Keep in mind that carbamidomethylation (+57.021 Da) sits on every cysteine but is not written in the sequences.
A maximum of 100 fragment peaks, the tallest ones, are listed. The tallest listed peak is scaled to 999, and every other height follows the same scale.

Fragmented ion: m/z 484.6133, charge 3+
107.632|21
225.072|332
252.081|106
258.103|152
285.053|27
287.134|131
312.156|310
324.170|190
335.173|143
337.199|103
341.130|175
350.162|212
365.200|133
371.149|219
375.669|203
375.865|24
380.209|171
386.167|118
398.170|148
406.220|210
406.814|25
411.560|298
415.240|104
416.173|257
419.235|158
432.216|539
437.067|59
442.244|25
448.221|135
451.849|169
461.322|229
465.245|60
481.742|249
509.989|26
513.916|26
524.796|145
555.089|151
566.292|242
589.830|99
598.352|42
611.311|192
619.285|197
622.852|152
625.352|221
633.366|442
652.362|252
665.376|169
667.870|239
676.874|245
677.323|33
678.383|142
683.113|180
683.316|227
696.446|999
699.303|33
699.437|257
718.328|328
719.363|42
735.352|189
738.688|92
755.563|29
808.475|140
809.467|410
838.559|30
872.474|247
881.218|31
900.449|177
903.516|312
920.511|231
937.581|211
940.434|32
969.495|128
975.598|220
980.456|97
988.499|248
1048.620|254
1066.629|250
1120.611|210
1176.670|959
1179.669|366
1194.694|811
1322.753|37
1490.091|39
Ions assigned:
internal SAQ: 287.134
internal HVS: 324.170
b6-NH3: 611.311
y11++: 633.366
y12-H2O++: 667.870
y12++: 676.874
y6: 696.446
y8: 937.581
y9-H2O: 1048.620
y9: 1066.629
y10-H2O: 1176.670
y10: 1194.694
Top hit: VSAQEIQHVSILK, good, 95%
Modified residues: none | Calculated mass: 1450.8144 Da | Bonds covered: 6 of 12 | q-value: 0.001 | Source protein: Uncharacterized protein (SAMN05444388_103266, A0A1M5KYT1) | Residues: 30-42 | Neutral mass: 1450.818 Da

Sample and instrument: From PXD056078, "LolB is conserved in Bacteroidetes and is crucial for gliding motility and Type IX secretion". Biological source: Flavobacterium johnsoniae. Proteins were digested with trypsin. These spectra were measured on timsTOF Pro.